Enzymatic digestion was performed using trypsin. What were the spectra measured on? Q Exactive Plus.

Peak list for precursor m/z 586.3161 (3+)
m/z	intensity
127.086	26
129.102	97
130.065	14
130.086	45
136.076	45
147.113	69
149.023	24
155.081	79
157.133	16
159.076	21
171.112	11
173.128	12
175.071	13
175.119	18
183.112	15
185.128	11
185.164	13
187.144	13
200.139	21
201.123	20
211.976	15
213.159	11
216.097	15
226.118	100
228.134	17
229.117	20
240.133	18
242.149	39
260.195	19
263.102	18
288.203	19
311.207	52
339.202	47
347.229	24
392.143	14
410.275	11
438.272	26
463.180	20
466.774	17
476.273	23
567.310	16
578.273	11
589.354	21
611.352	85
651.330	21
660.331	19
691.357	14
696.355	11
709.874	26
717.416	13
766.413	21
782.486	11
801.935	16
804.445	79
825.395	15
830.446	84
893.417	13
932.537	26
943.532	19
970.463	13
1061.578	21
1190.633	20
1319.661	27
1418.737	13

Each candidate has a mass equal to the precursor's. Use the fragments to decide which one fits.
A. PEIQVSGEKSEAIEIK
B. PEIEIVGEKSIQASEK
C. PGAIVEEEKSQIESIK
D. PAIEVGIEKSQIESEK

Select C (PGAIVEEEKSQIESIK). Matched b and y ions per candidate: 5 for A, 2 for B, 25 for C and 4 for D.

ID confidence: 99%
Interpreted peaks: [(127.086, "a2"), (129.102, "y1-H2O"), (130.086, "y1-NH3"), (147.113, "y1"), (155.081, "b2"), (157.133, "int. AI-CO"), (173.128, "int. SI-CO"), (183.112, "int. SI-H2O"), (185.128, "int. AI"), (185.164, "int. IV-CO"), (201.123, "int. SI"), (213.159, "int. IV"), (216.097, "int. SQ"), (226.118, "b3"), (229.117, "int. VE"), (242.149, "int. QI"), (260.195, "y2"), (311.207, "a4"), (339.202, "b4"), (347.229, "y3"), (410.275, "a5"), (438.272, "b5"), (466.774, "y8²⁺"), (476.273, "y4"), (567.310, "b6"), (589.354, "y5"), (651.330, "y11-H2O²⁺"), (660.331, "y11²⁺"), (696.355, "b7"), (709.874, "y12²⁺"), (717.416, "y6"), (766.413, "y13²⁺"), (801.935, "y14²⁺"), (804.445, "y7"), (825.395, "b8"), (830.446, "y15²⁺"), (932.537, "y8"), (1061.578, "y9"), (1190.633, "y10"), (1319.661, "y11"), (1418.737, "y12")]